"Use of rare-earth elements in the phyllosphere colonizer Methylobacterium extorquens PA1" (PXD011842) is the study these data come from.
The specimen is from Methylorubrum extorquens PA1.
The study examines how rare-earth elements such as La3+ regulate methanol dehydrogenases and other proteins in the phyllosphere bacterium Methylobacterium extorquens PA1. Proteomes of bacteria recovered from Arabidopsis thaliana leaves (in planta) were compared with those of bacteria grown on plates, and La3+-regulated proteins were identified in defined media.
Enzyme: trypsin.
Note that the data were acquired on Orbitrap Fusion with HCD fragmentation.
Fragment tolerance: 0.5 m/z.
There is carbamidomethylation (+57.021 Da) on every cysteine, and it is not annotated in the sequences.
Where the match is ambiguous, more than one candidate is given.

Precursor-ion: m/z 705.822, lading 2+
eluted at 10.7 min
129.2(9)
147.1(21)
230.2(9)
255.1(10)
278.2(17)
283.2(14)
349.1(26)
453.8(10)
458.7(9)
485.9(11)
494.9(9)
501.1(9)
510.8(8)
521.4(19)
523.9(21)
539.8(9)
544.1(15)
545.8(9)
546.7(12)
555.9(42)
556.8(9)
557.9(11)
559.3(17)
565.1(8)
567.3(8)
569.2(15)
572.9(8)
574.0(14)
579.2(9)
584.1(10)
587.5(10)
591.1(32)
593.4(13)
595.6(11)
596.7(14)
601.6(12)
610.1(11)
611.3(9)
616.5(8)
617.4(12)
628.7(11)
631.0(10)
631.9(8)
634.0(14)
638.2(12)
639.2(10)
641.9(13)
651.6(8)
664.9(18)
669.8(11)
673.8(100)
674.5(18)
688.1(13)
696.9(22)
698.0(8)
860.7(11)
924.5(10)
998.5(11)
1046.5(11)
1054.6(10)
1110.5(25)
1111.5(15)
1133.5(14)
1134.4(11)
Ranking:
  AGTAGEM[Oxidation]QKGDAMK	confident, 99%
Formula: C55H95N17O22S2
Matched intensity: 32%
Bonds covered: 8 of 13
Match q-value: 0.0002
From protein: Lipoprotein (KEC54_19145, A0AAX3WDE1)
Residues the ladder does not order: A1-G2, G5-E6, M7-K9, G10-D11
Assigned peaks: 129.2 b2 or y1-H2O; 147.1 y1; 230.2 b3; 278.2 y2; 283.2 b4-H2O; 349.1 y3; 521.4 y5; 555.9 y10(2+); 591.1 y11(2+); 641.9 y12(2+); 696.9 precursor-H2O(2+); 924.5 y8; 1110.5 y10; 1111.5 y10 M+1; 1133.5 b12; 1134.4 b12 M+1